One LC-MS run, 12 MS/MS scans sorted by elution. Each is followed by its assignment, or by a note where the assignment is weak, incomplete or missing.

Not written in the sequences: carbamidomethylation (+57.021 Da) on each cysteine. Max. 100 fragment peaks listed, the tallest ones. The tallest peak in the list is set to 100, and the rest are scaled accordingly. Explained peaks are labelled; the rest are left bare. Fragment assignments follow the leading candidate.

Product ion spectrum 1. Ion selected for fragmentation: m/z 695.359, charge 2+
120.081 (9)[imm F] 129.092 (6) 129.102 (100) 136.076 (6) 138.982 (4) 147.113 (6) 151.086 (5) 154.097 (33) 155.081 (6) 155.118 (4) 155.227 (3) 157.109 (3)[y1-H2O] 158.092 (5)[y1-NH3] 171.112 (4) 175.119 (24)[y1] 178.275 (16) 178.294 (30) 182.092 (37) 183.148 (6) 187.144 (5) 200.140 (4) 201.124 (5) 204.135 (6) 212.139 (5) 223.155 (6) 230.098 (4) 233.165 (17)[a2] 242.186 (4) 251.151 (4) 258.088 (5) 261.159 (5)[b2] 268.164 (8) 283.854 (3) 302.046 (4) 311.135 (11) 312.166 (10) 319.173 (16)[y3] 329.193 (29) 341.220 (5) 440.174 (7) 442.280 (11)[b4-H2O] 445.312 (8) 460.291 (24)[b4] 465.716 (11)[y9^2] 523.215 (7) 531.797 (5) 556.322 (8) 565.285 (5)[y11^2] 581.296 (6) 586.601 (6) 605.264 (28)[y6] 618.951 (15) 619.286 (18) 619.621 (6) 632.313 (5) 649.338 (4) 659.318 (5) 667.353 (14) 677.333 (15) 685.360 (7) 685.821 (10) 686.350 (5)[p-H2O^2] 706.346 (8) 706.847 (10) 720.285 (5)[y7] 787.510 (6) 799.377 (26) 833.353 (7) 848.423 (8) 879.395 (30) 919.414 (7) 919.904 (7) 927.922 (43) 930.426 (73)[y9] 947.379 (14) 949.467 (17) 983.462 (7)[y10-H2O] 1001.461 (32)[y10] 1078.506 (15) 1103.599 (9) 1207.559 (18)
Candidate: FLKAPLDGNDSGR (near certain)
Mods: none | Molecular formula: C60H96N18O20 | Bonds covered: 7 of 12 | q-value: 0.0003 | Measured neutral mass: 1388.703 Da

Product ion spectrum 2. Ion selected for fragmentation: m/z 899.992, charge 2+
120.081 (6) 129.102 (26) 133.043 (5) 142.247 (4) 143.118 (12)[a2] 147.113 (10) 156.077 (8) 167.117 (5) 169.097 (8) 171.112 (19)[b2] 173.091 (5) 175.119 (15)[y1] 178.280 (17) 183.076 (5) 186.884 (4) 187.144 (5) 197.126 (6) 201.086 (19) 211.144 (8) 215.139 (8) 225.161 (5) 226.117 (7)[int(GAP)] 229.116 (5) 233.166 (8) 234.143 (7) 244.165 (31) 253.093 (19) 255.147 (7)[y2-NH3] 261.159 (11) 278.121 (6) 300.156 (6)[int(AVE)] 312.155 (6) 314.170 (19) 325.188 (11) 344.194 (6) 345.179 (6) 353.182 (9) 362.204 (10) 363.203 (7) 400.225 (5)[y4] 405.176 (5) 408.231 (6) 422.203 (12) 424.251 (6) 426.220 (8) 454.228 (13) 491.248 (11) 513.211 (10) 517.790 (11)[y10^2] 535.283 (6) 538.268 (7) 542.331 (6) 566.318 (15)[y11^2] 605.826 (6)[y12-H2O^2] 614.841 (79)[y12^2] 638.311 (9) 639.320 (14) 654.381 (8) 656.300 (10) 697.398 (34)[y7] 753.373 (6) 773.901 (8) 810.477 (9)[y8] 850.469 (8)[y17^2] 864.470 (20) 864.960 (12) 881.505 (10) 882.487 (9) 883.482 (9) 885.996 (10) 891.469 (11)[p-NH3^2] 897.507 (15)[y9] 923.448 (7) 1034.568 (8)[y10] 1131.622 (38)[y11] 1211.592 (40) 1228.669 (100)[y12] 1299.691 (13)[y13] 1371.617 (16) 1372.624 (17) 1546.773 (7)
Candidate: VAVETAPPHSLPVTGAPR (near certain)
Mods: none | Molecular formula: C80H131N23O24 | Bonds covered: 11 of 17 | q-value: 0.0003 | Measured neutral mass: 1797.969 Da

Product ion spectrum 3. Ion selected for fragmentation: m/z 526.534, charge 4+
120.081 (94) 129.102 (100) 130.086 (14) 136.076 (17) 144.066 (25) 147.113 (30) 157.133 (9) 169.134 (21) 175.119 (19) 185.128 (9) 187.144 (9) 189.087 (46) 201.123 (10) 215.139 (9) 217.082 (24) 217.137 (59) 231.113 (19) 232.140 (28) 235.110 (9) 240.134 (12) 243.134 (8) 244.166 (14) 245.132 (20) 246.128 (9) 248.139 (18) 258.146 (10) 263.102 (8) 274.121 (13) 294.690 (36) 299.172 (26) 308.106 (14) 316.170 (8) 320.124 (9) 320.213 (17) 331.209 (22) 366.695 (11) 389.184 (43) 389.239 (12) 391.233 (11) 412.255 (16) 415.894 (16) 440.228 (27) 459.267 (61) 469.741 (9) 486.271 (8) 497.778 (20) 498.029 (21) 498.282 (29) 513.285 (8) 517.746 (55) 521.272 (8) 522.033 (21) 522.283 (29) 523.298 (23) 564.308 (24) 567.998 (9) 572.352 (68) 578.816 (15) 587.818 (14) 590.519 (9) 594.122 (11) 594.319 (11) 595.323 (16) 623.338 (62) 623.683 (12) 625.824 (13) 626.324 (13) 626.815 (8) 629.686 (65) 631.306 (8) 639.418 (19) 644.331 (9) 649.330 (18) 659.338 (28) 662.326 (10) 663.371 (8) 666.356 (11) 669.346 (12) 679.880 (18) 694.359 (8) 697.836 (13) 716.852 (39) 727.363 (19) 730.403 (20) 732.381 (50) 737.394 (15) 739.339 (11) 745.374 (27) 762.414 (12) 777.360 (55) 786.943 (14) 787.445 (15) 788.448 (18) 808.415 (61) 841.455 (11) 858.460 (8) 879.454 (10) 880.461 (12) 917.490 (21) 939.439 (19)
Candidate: unidentified
Measured neutral mass: 2102.107 Da
Seems to contain ions of: GDFCIQVGR, charge 2, m/z 526.25; its peaks: 175.12 -> y1 | 232.14 -> y2 | 320.12 -> b3 | 331.21 -> y3 | 459.27 -> y4 | 572.35 -> y5 | 732.38 -> y6 | 879.45 -> y7

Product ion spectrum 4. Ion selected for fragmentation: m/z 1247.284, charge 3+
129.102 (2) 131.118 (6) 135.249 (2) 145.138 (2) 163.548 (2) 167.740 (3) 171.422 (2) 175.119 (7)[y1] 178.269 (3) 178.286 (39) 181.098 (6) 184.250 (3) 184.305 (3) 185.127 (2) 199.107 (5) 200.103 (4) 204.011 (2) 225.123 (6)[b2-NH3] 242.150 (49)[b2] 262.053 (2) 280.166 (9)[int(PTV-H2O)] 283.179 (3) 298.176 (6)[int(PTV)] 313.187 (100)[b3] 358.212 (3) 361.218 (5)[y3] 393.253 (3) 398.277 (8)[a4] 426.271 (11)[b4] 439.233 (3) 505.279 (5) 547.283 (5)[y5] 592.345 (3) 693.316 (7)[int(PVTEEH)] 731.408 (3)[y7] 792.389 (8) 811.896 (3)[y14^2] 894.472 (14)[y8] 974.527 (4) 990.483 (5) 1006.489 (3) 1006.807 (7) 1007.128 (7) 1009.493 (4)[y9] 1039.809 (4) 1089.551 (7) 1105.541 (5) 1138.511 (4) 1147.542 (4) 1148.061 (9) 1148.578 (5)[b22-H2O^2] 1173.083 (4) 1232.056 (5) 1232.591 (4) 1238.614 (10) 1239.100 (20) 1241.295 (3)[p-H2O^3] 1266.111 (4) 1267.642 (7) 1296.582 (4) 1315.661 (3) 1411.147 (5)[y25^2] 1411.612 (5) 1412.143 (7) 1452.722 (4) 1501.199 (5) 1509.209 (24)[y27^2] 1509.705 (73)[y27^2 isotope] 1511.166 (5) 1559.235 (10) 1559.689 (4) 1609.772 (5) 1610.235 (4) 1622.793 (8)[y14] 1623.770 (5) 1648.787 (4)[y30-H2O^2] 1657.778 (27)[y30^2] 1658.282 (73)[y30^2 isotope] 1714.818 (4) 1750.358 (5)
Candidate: IQALPTVPVTEEHVGSGLECPVCKEDYALGESVR (very likely)
Mods: only the fixed ones | Molecular formula: C161H259N43O55S2 | Bonds covered: 12 of 33 | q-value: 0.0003 | Measured neutral mass: 3738.830 Da

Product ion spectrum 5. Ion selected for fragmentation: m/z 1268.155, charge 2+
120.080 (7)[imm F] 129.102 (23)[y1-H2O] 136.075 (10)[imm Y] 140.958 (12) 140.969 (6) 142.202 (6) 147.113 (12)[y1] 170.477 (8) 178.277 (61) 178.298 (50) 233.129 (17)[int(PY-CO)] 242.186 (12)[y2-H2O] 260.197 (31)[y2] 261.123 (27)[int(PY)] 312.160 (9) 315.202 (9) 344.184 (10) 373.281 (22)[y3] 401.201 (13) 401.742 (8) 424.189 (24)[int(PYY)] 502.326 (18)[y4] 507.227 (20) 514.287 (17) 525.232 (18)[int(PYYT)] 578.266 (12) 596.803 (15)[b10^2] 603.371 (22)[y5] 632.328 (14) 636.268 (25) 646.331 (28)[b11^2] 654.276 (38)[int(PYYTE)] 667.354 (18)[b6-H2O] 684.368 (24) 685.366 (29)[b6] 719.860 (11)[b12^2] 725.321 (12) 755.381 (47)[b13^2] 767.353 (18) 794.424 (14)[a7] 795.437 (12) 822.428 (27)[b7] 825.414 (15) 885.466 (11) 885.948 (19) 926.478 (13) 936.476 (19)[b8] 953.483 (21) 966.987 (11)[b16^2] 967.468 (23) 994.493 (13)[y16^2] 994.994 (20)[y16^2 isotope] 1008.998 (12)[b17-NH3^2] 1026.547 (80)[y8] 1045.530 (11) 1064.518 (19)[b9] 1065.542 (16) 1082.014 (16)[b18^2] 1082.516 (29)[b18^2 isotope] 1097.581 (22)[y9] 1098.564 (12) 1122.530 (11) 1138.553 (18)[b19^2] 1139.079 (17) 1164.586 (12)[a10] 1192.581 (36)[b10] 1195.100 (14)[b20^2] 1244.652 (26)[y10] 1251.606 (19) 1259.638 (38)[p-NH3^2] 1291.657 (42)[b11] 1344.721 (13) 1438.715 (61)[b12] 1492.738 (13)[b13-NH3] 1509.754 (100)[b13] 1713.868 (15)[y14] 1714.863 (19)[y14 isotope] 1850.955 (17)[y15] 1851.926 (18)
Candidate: FVSLTHHNQQVFAPYYTEILK (near certain)
Mods: none | Molecular formula: C120H175N29O32 | Bonds covered: 14 of 20 | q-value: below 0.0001 | Measured neutral mass: 2534.295 Da

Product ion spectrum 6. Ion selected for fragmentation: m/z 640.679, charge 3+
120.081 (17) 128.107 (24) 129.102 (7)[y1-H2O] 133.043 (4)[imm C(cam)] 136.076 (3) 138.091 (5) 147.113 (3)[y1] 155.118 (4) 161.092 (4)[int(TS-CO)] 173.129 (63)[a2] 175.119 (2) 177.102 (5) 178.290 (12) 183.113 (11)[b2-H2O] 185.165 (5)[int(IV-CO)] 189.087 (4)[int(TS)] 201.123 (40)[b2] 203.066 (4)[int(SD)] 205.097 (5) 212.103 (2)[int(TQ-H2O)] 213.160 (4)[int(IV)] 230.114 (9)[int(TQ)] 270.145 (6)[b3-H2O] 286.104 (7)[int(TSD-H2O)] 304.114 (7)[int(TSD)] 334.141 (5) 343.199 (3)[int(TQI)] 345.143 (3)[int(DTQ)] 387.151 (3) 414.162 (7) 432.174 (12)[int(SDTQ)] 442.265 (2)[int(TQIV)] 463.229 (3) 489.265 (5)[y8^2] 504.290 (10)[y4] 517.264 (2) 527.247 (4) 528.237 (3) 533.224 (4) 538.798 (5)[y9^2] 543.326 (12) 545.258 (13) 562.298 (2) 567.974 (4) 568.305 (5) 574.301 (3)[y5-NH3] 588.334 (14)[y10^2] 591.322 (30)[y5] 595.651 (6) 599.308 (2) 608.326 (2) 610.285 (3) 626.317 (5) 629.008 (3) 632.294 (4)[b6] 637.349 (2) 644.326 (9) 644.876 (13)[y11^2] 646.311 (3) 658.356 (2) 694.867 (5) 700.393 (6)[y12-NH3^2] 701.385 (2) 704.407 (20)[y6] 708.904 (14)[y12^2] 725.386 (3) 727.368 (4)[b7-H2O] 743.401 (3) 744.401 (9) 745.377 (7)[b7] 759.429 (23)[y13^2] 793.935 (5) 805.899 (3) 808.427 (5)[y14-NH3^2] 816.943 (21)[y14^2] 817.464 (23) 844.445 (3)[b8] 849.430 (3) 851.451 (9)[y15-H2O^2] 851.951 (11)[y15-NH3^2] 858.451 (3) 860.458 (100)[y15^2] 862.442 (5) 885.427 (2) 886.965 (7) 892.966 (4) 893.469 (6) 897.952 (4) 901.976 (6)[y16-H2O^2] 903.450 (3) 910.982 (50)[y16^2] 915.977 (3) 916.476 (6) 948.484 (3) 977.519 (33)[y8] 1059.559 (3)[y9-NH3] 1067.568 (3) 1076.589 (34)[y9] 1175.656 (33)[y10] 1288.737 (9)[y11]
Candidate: VTSDTQIVVCLLSSNRK (near certain)
Mods: only the fixed ones | Molecular formula: C80H142N24O28S | Bonds covered: 13 of 16 | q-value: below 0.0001 | Measured neutral mass: 1919.015 Da

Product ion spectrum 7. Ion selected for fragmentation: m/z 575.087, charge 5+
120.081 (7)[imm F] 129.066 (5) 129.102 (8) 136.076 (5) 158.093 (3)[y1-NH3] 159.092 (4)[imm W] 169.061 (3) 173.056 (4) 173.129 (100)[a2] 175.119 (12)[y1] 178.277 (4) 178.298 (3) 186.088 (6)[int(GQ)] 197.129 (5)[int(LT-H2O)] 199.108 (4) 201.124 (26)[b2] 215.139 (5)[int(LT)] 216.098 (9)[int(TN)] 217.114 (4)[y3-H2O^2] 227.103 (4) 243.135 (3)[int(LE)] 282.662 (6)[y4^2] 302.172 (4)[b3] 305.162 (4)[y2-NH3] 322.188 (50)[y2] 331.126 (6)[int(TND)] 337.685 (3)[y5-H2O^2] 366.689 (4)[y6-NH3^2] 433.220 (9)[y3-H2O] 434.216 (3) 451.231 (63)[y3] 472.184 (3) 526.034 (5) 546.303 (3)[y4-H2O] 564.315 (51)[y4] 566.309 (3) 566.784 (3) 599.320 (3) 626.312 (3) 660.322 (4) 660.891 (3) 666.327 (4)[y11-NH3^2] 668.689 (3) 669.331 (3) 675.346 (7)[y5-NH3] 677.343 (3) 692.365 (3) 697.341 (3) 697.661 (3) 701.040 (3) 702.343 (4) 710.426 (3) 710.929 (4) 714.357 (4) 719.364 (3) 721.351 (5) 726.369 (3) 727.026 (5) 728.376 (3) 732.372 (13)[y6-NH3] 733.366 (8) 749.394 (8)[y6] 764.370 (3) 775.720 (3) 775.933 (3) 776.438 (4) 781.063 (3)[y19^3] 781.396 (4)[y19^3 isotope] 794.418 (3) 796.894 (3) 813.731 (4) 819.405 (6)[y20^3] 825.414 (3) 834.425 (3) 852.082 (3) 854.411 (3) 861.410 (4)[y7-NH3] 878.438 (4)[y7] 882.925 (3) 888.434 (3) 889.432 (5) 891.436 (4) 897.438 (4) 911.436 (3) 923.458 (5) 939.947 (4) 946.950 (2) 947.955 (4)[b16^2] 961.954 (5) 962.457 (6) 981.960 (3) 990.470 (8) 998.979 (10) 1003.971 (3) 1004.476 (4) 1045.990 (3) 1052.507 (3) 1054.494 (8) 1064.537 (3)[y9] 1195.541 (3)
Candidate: SLTNDWEEHLAVKHFSVEGQLEFR (near certain)
Mods: none | Molecular formula: C129H191N35O40 | Bonds covered: 12 of 23 | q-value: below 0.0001 | Measured neutral mass: 2870.399 Da

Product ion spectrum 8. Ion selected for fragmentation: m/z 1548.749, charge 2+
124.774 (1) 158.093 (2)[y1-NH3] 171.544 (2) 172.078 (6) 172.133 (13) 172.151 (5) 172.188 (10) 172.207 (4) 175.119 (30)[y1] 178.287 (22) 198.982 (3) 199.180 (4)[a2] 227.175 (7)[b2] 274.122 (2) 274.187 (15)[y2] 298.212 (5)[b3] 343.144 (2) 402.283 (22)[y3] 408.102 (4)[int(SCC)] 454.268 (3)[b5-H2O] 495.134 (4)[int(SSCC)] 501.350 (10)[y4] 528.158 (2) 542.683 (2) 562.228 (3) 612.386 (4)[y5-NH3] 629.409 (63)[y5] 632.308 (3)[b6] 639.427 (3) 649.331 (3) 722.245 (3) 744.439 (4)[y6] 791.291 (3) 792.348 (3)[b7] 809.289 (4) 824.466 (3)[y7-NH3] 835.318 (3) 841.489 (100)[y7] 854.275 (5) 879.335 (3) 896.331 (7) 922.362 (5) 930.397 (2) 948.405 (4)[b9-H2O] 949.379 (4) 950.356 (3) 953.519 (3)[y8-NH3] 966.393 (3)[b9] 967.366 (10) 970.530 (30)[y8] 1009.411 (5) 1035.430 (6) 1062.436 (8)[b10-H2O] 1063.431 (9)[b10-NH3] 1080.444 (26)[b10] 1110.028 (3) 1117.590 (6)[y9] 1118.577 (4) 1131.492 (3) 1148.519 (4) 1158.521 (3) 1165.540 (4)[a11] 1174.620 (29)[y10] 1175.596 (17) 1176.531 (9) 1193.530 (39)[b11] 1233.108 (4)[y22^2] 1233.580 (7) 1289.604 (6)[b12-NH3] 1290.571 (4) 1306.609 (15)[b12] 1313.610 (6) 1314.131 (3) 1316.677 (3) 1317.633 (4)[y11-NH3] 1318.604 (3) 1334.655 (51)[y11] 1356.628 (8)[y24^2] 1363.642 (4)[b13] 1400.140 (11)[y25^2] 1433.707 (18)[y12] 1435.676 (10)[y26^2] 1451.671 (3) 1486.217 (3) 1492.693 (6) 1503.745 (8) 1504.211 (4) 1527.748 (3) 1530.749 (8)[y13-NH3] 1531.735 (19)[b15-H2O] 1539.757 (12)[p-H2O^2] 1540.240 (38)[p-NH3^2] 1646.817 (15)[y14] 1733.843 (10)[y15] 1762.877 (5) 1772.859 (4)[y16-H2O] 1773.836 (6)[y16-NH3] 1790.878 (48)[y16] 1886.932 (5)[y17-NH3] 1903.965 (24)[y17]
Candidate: ILASSCCSSNILGSVNVCGFEPDQVKVR (near certain)
Mods: only the fixed ones | Molecular formula: C129H214N38O44S3 | Bonds covered: 23 of 27 | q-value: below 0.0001 | Measured neutral mass: 3095.483 Da

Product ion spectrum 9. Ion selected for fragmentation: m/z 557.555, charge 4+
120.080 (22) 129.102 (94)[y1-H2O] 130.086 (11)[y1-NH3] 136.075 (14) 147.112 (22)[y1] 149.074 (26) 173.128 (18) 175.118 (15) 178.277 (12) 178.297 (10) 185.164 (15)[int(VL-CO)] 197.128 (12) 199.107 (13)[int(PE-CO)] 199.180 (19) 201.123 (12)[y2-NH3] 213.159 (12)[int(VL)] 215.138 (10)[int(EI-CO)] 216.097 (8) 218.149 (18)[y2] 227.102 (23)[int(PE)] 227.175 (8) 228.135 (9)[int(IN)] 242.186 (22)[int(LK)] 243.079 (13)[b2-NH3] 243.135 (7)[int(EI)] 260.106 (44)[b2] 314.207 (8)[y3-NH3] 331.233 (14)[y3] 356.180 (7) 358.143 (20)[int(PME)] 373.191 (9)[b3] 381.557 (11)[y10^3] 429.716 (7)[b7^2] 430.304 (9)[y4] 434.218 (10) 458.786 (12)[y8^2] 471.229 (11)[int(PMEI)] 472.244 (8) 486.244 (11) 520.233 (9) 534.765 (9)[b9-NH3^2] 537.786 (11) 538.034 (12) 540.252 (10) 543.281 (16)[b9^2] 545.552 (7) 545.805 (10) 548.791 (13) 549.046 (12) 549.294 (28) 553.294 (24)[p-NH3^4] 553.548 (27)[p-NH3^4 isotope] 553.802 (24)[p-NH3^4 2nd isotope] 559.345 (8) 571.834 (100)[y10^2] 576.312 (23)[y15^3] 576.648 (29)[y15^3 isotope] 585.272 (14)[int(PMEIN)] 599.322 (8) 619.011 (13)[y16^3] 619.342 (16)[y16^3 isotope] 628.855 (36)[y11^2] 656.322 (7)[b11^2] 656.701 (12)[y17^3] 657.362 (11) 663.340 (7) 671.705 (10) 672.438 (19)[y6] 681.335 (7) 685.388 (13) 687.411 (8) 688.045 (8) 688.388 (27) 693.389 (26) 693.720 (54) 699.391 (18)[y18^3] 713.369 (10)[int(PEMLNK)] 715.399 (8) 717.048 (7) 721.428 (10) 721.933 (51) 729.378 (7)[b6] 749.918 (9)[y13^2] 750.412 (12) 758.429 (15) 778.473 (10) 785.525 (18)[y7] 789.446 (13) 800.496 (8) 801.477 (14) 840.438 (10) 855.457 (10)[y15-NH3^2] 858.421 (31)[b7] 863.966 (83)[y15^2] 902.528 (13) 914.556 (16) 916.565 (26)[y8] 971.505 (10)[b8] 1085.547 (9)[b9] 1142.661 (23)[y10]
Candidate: MQLKPMEINPEMLNKVLAK (near certain)
Mods: none | Molecular formula: C98H171N25O27S3 | Bonds covered: 15 of 18 | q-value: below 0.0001 | Measured neutral mass: 2226.191 Da

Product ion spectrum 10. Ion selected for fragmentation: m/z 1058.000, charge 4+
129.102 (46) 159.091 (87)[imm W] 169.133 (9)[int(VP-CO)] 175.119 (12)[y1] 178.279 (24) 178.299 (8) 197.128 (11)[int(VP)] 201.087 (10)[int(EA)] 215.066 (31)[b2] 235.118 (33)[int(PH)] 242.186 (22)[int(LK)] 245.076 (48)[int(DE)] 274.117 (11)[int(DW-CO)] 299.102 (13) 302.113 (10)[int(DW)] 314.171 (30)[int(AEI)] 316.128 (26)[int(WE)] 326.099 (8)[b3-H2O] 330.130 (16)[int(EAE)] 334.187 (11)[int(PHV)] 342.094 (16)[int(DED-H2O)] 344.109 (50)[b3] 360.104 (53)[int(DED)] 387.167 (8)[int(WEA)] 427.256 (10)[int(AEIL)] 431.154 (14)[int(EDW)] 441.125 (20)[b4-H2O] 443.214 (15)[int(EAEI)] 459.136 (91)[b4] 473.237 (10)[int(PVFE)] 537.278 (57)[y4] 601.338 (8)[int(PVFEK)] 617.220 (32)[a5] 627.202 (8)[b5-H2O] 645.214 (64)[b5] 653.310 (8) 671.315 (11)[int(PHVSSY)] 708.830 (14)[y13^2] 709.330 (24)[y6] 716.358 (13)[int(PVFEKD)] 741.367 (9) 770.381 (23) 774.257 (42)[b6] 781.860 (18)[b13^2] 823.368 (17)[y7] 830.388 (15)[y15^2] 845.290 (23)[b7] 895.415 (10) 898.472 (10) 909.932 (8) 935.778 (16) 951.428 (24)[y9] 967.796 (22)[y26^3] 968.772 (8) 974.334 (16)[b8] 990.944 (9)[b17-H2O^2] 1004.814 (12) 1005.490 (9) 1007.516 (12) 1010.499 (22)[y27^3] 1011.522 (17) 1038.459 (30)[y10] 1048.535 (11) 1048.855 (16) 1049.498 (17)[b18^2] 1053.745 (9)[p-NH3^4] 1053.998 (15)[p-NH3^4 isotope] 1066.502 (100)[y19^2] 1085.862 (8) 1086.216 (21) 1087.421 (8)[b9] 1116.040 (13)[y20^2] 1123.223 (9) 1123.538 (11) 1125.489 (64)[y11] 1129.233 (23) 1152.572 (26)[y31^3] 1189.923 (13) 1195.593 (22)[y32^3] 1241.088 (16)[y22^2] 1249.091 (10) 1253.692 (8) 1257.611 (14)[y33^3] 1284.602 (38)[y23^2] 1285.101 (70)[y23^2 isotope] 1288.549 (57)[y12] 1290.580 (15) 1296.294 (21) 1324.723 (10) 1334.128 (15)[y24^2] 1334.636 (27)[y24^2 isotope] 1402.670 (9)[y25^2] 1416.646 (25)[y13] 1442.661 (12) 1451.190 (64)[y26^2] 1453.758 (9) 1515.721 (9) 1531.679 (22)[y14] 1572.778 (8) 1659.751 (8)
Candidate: (ac)-GDEDWEAEILKPHVSSYVPVFEKDKYSSGANGDTFNR (near certain)
Mods: acetylation on the N-terminus | Molecular formula: C188H274N48O64 | Bonds covered: 27 of 36 | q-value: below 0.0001 | Measured neutral mass: 4227.971 Da

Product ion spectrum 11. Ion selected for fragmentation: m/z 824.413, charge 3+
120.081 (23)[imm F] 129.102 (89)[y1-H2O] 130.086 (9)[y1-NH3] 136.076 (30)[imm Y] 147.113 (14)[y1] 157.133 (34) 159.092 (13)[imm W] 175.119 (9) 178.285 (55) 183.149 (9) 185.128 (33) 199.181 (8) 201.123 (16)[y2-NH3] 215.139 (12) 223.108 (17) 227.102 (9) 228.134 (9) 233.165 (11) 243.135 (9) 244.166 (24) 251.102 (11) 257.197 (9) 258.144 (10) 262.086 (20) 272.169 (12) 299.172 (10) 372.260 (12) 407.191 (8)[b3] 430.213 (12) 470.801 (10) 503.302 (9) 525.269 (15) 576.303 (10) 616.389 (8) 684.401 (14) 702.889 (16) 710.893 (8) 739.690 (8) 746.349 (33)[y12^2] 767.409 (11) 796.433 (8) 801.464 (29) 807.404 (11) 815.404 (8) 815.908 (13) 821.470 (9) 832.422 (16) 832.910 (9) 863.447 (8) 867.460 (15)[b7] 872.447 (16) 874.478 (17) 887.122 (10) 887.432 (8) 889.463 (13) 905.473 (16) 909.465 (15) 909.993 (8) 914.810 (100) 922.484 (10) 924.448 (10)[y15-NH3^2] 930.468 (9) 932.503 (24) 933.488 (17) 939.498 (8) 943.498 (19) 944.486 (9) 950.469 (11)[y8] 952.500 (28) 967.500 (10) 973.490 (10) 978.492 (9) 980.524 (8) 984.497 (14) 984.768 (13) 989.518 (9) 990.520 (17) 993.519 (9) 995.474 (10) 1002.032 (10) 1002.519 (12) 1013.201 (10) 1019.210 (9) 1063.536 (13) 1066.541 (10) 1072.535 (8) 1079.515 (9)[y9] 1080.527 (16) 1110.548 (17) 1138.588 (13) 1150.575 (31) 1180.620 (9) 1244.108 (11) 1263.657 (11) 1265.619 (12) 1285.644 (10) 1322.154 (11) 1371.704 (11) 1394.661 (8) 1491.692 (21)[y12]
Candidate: YKDVTLFLPEWEDGHFYLAK (very likely)
Mods: none | Molecular formula: C120H167N25O32 | Bonds covered: 6 of 19 | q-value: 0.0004 | Measured neutral mass: 2470.217 Da

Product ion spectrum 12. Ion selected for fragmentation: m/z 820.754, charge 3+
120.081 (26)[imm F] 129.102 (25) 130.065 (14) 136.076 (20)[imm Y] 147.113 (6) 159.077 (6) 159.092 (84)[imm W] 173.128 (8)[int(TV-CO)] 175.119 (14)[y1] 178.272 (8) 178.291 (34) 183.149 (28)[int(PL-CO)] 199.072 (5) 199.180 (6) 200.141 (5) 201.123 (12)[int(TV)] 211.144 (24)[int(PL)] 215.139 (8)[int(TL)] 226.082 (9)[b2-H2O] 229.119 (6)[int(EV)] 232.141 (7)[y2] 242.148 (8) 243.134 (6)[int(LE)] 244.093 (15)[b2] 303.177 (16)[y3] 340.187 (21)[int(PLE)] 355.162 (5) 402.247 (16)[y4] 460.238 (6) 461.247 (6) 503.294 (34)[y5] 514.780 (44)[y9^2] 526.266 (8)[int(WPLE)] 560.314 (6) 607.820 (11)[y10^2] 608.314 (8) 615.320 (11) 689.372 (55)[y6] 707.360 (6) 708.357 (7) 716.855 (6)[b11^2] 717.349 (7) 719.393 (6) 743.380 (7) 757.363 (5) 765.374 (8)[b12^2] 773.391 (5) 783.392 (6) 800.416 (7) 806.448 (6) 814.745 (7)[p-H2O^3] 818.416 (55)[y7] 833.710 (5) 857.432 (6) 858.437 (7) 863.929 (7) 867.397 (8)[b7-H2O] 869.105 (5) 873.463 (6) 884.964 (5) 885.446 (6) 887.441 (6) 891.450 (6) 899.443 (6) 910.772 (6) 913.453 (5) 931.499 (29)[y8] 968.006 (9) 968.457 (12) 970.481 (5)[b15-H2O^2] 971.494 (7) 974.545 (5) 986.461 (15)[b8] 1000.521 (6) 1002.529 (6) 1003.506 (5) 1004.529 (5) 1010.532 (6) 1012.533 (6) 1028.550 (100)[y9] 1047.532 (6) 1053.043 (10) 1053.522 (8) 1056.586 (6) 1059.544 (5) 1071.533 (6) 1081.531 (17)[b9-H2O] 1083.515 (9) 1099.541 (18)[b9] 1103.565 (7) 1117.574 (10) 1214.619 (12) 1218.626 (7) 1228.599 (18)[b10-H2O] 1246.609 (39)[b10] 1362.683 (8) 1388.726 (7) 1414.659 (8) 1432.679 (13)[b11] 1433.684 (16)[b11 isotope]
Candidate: ENLEVYHTLFWPLEWTVAGR (very likely)
Mods: none | Molecular formula: C117H166N28O31 | Bonds covered: 13 of 19 | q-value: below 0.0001 | Measured neutral mass: 2459.240 Da

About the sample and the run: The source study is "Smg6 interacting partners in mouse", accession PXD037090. The sample analysed here came from Mus musculus. Recorded for this sample: material: chromatoid body from testis; genotype: control (Smg6 floxed, Ngn3-Cre negative); extract: DDX4 immunoprecipitation (chromatoid body isolation). Protein cleavage by trypsin. Run on LTQ Orbitrap Elite, fragmented with HCD.